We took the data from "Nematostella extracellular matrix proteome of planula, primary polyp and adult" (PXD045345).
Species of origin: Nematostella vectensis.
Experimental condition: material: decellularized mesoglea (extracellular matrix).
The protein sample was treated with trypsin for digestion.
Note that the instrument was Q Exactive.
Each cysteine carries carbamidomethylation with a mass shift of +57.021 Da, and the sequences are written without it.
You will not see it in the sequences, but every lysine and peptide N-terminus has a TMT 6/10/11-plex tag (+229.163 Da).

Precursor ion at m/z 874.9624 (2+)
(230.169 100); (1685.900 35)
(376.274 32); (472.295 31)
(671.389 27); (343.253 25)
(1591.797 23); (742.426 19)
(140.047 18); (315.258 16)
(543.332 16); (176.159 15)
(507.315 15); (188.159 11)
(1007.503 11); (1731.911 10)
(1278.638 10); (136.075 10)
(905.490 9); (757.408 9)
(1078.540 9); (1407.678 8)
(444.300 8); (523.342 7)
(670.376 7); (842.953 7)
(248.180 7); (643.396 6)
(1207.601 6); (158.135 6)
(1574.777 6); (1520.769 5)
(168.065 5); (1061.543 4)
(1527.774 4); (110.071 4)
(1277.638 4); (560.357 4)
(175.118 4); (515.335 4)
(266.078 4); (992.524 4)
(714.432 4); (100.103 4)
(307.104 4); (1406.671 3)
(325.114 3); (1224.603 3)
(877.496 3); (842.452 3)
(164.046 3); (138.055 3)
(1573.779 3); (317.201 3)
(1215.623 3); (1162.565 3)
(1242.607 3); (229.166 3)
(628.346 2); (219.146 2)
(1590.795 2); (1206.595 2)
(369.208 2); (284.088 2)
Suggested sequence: LEAQAYSSYMK
Estimated confidence: strong, 90%
Next best: none in contention
Mods: only the fixed ones
Formula: C73[13C]8H127N15[15N]2O23S
Calculated mass: 1747.9221 Da
Precursor error: -6.7 ppm
Share of listed intensity explained: 61%
Bonds covered: 10 of 10
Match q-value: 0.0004
Organism: Nematostella vectensis
Order not fixed by the main ion series: none
Peak annotations: 230.169 (cleaved tag) | 376.274 (y1) | 472.295 (b2) | 671.389 (b4) | 343.253 (b1) | 742.426 (b5) | 315.258 (a1) | 543.332 (b3) | 507.315 (y2) | 1007.503 (y6) | 136.075 (Imm-Y) | 905.490 (b6) | 757.408 (y4) | 1078.540 (y7) | 444.300 (a2) | 670.376 (y3) | 643.396 (a4) | 1061.543 (b8-H2O) | 1277.638 (y9) | 515.335 (a3) | 992.524 (b7) | 714.432 (a5) | 1406.671 (y10) | 1224.603 (b9-H2O) | 877.496 (a6) | 1242.607 (b9) | 1206.595 (y8)